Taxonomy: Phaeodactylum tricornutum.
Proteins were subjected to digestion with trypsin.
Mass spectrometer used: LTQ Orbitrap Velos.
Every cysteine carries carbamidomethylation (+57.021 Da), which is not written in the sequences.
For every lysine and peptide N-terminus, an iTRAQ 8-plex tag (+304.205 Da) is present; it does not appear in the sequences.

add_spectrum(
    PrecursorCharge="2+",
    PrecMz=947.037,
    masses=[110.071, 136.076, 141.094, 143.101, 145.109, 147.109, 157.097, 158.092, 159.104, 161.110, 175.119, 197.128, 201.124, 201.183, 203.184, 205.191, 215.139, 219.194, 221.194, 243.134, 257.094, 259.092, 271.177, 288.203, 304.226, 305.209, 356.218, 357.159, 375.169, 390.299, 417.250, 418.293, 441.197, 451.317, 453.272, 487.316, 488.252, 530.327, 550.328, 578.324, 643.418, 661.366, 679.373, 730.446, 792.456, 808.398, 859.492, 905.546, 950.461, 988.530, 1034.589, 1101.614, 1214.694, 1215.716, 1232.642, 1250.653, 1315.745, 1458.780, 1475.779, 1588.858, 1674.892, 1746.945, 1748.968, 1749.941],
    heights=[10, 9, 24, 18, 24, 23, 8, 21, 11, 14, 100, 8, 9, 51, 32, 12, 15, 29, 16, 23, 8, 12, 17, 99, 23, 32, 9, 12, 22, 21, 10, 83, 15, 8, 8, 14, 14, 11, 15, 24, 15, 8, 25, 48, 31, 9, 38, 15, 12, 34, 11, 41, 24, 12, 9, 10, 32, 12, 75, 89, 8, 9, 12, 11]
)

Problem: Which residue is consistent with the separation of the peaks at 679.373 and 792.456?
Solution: The residue matching the gap of 113.083 is leucine or isoleucine (L/I), residue mass 113.084.

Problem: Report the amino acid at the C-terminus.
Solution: R, that is, arginine.

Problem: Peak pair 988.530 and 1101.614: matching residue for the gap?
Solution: Taking the difference yields 113.084, in agreement with leucine or isoleucine (L/I), residue mass 113.084.

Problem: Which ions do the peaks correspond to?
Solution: 158.092 = y1-NH3+; 175.119 = y1+; 197.128 = internal TL-H2O; 201.124 = internal SL; 215.139 = internal TL; 243.134 = internal LE; 259.092 = internal EE; 271.177 = y2-NH3+; 288.203 = y2+; 356.218 = internal LLE; 357.159 = internal CTL-H2O; 375.169 = internal CTL; 390.299 = a1+; 417.250 = y3+; 418.293 = b1+; 488.252 = internal CTLL; 530.327 = y4+; 550.328 = a2+; 578.324 = b2+; 643.418 = y5+; 661.366 = b3-H2O+; 679.373 = b3+; 730.446 = y6+; 792.456 = b4+; 859.492 = y7+; 905.546 = b5+; 988.530 = y8+; 1034.589 = b6+; 1101.614 = y9+; 1214.694 = y10+; 1232.642 = b8-H2O+; 1250.653 = b8+; 1315.745 = y11+; 1475.779 = y12+

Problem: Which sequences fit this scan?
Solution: LCTLLEESLLELR (secure)

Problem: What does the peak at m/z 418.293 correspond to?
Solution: The ion at m/z 418.293 is b1+, corresponding to the first residue (L), charge 1+.